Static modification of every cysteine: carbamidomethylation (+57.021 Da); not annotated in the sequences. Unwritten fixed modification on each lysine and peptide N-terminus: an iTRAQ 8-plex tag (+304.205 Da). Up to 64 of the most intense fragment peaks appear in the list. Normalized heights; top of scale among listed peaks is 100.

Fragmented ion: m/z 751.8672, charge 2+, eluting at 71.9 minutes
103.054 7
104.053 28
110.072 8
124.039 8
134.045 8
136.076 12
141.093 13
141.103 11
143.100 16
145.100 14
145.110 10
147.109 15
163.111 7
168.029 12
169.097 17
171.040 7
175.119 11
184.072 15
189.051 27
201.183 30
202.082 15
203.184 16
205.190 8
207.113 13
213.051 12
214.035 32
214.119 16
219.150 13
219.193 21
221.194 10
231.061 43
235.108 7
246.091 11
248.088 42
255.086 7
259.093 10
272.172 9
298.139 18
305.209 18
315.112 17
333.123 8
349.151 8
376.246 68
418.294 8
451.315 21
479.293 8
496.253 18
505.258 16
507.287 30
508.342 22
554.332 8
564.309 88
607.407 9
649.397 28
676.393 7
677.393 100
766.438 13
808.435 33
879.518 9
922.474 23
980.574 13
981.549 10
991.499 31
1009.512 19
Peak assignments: 104.053 M immonium | 134.045 y(1) | 184.072 int NS-H2O | 202.082 int NS | 207.113 int SF-CO | 214.119 int VN | 231.061 y(2)-NH3 | 235.108 int SF | 246.091 int MN | 248.088 y(2) | 305.209 tag ion | 315.112 int MNS-H2O | 333.123 int MNS | 349.151 int NSF | 376.246 b(1) | 479.293 a(2) | 507.287 b(2) | 564.309 b(3) | 649.397 a(4) | 677.393 b(4) | 808.435 b(5) | 922.474 b(6) | 991.499 b(7)-H2O | 1009.512 b(7)
ID: AMGIMNSFVND
Confidence in the match: 99%
PTMs: only the fixed ones | Formula: C57[13C]7H103N16[15N]O20S2 | Theoretical neutral mass: 1501.7212 Da | Intensity explained: 56% | Bonds covered: 9 of 10 | Cleavage: one end was not made by the enzyme | Residues the ladder does not order: F8-V9

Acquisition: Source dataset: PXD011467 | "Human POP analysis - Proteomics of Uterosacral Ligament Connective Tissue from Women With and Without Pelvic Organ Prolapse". This one is from Homo sapiens. Recorded for this sample: material: uterosacral ligament connective tissue. The digestion used trypsin. The instrument used was Q Exactive.